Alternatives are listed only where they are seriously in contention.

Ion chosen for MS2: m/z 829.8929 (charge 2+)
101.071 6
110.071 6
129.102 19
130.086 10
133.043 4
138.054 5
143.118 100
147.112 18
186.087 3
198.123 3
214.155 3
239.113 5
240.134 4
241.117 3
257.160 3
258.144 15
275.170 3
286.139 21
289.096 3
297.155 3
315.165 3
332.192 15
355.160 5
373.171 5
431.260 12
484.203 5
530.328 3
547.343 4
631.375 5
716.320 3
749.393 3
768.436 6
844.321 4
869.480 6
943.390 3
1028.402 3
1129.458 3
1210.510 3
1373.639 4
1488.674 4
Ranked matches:
1) [Carbamidomethyl]-LDSEC[Carbamidomethyl]QTHTVVGQK - 90%
Molecular formula: C67H111N21O26S | Error: -1.0 ppm | Share of listed intensity explained: 89% | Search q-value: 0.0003 | Taxon: Rattus norvegicus | Precursor neutral mass: 1657.771 Da | Residues the ladder does not order: E4-Q6
Fragment matches:
mz,ion
147.11,y1
275.17,y2
332.19,y3
431.26,y4
530.33,y5
631.38,y6
768.44,y7
869.48,y8
1373.64,y12
1488.67,y13
286.14,b2
373.17,b3
1028.40,b8
1129.46,b9
129.10,y1-H2O
130.09,y1-NH3
257.16,y2-H2O
315.17,y3-NH3
355.16,b3-H2O
484.20,b4-H2O
1210.51,b10-H2O
143.12,a1
258.14,a2
186.09,int. GQ
239.11,int. TH
289.10,int. C[Carbamidomethyl]Q
101.07,immonium Q
110.07,immonium H
133.04,immonium C(cam)

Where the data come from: Sample species: Rattus norvegicus. The sample: method: nanoLC-MS/MS, data-dependent acquisition, label-free. The proteins were cleaved with trypsin.